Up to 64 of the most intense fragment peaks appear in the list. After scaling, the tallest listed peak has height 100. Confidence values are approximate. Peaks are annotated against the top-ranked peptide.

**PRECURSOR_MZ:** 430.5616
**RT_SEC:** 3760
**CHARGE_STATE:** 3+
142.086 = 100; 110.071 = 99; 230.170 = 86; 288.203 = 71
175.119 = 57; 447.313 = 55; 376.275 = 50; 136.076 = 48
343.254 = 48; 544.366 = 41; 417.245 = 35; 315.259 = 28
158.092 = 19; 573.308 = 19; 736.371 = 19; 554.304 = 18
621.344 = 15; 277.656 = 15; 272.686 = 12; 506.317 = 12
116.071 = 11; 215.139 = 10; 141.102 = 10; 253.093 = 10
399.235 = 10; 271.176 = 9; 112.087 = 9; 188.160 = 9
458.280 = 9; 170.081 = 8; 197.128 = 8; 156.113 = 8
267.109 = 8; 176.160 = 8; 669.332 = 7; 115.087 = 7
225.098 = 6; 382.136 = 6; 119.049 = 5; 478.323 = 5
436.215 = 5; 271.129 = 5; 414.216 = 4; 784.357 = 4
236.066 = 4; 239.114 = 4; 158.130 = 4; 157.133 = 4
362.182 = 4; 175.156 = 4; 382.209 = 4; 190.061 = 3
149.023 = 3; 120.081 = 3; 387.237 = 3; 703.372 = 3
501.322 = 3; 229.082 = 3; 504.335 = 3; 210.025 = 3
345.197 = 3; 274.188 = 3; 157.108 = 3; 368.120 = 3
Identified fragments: 175.119 is y1; 288.203 is y2; 417.245 is y3; 554.304 is y4; 277.656 is y4 2+; 669.332 is y5; 784.357 is y6; 343.254 is b1; 506.317 is b2; 621.344 is b3; 736.371 is b4; 157.108 is y1-H2O; 158.092 is y1-NH3; 271.176 is y2-NH3; 399.235 is y3-H2O; 315.259 is a1; 478.323 is a2; 225.098 is int. N[Deamidated]H-CO; 239.114 is int. HE-CO; 253.093 is int. N[Deamidated]H; 267.109 is int. HE; 368.120 is int. N[Deamidated]N[Deamidated]H; 382.136 is int. N[Deamidated]HE; 110.071 is imm(H); 112.087 is imm(R-NH3); 136.076 is imm(Y); 230.170 is tag ion
Top candidate: [TMT6plex]-LYN[Deamidated]N[Deamidated]HEIR
Confidence: secure, 99%
Explained intensity: 60%
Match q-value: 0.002
Protein's organism: Homo sapiens

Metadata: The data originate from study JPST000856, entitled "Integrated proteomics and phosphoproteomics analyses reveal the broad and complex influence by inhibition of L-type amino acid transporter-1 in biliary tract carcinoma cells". Origin (species): Homo sapiens. The proteins underwent trypsin digestion. Recorded on Q Exactive.